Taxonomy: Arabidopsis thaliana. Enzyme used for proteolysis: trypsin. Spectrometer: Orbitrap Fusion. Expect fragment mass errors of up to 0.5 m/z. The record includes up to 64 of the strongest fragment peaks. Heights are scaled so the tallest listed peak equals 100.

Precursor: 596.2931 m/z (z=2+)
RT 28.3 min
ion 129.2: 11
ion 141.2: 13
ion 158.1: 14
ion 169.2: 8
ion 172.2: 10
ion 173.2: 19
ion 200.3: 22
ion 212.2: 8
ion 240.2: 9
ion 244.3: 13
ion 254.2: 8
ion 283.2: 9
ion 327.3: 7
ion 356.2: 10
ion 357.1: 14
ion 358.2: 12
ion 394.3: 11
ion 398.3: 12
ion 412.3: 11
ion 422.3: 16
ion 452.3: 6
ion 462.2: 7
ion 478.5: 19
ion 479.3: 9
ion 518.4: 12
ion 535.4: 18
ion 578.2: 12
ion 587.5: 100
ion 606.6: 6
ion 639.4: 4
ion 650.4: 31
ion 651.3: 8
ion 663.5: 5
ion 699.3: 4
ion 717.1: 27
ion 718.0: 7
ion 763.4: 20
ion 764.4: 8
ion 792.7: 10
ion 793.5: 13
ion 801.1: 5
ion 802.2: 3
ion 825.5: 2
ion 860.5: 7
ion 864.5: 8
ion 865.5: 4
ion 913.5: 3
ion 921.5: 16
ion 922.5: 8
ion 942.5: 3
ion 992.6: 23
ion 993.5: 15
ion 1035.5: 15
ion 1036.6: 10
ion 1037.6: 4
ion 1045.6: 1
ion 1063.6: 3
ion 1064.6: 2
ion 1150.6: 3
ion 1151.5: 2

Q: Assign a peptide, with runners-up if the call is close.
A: QAAGTIDISC[+57.0215]R
Assignment confidence: confident, 99%
Lower-ranked matches: none

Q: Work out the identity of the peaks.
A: y1-NH3 at 158.1; a2 at 172.2; b2 at 200.3; b3-NH3 at 254.2; b5-NH3 at 412.3; y3 at 422.3; y8-H2O^2 at 452.3; y4 at 535.4; precursor-H2O^2 at 587.5; b7-H2O at 639.4; y5 at 650.4; y5 isotope at 651.3; y6 at 763.4; y6 isotope at 764.4; y7 at 864.5; y7 isotope at 865.5; y8 at 921.5; y8 isotope at 922.5; y9 at 992.6; y9 isotope at 993.5; y10-H2O at 1045.6; y10 at 1063.6; y10 isotope at 1064.6

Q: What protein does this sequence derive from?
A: Delta(8)-fatty-acid desaturase 1 (SLD1, Q9ZRP7), residues 351 to 361.

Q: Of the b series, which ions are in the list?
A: b2.

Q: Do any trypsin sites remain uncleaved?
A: The peptide contains none.

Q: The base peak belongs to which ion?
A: Ion: precursor-H2O^2. m/z: 587.5. Corresponds to the whole peptide after loss of water.